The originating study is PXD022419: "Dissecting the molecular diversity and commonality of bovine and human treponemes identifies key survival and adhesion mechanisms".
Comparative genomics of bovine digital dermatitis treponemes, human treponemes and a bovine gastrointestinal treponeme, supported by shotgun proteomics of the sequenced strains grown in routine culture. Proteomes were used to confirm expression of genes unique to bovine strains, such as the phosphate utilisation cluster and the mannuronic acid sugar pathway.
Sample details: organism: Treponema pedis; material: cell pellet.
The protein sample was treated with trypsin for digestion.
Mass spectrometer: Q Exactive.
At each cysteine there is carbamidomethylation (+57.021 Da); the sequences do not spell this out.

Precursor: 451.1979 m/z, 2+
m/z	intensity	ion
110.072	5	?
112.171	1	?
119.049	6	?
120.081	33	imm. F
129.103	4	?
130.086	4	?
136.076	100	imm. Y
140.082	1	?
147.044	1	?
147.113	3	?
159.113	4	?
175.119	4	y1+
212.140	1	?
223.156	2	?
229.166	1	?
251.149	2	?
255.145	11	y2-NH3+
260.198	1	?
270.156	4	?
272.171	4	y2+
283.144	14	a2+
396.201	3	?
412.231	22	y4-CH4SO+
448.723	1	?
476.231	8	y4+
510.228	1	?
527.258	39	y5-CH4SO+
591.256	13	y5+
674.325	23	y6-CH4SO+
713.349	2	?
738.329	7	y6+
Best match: YFDGM(ox)PR (secure)
Theoretical neutral mass: 900.3800 Da
Share of listed intensity explained: 85%
Observed mass: 900.381 Da
Residues the ladder does not order: G4-M5